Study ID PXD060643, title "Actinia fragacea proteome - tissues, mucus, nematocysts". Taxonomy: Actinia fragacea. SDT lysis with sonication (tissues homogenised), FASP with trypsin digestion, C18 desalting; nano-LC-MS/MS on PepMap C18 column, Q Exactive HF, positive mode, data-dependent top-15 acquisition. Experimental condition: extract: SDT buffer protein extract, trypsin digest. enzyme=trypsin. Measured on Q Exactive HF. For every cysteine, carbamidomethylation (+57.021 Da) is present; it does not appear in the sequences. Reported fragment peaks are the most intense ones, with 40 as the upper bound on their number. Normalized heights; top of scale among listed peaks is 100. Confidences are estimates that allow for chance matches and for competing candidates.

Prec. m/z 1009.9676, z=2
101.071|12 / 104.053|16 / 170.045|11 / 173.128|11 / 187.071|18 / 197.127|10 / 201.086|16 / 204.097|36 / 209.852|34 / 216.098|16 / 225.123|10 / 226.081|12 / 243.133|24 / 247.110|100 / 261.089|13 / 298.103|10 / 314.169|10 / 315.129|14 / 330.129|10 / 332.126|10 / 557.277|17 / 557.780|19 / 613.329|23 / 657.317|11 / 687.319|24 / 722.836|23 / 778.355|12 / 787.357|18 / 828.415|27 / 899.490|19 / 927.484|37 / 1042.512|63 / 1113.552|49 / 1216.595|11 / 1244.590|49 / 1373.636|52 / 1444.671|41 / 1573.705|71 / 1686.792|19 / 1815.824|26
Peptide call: VRDLESQVDAMEAELENA
Reliability: 99%
Could also be: none close
Chemical formula: C82H135N23O34S | Theoretical neutral mass: 2017.9262 Da | Mass error: -2.8 ppm | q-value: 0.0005 | Source protein: Tropomyosin-like (LOC116303629, A0A6P8IPS3) | Protein positions: 204-221 | Measured neutral mass: 2017.921 Da | Termini: one end was not made by the enzyme | Residues whose order the peaks leave open: V1-E5, S6-Q7, N17-A18
Assigned peaks: 101.071 Imm-Q | 104.053 Imm-M | 187.071 y2-17 | 201.086 int. EA | 204.097 y2 | 216.098 int. SQ | 225.123 int. LE-18 | 243.133 int. LE | 261.089 int. ME | 314.169 int. AEL | 315.129 y3-18 | 330.129 int. EAE | 332.126 int. AME | 557.277 b10^2 | 557.780 b10^2+i | 613.329 b5 | 687.319 b12^2 | 722.836 b13^2 | 778.355 b14-18^2 | 787.357 b14^2 | 828.415 b7 | 899.490 a8 | 927.484 b8 | 1042.512 b9 | 1113.552 b10 | 1216.595 a11 | 1244.590 b11 | 1373.636 b12 | 1444.671 b13 | 1573.705 b14 | 1686.792 b15 | 1815.824 b16